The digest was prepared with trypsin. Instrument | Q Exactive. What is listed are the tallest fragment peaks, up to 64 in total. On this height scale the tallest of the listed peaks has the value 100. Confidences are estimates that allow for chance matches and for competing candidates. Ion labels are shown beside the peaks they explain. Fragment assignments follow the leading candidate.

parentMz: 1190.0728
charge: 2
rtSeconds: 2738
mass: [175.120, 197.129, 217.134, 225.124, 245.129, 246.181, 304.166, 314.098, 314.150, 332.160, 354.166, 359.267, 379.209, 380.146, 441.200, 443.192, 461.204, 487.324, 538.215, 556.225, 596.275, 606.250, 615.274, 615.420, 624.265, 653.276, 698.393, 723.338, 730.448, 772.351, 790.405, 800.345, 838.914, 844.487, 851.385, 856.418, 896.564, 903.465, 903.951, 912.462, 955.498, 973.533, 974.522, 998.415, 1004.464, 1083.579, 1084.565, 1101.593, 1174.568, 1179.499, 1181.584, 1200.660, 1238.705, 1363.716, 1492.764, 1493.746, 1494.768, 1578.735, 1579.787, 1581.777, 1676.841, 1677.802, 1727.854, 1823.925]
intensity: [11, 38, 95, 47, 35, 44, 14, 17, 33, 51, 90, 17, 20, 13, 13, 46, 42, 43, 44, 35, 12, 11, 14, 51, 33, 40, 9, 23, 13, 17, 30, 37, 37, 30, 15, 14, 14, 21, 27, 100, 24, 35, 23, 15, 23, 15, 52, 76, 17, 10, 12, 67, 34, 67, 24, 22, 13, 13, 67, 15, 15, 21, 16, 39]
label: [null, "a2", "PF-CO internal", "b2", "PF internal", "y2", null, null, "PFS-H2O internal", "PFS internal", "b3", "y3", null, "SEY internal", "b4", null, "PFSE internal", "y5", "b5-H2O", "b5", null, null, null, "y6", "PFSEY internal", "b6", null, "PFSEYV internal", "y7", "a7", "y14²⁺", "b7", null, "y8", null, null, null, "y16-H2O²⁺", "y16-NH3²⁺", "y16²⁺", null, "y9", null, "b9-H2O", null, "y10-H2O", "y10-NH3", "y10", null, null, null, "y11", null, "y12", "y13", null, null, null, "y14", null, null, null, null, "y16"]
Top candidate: [Gln->pyro-Glu]-QLESDPFSEYVQENDKGAIVK
Certainty: confident, 99%
Other contenders: n/a
Mods: cyclisation to pyroglutamate on the N-terminus
Formula: C105H159N25O38
Intensity explained: 76%
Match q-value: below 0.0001
Precursor neutral mass: 2378.131 Da
Order not shown by the fragments: Q1-L2, G17-A18, V20-K21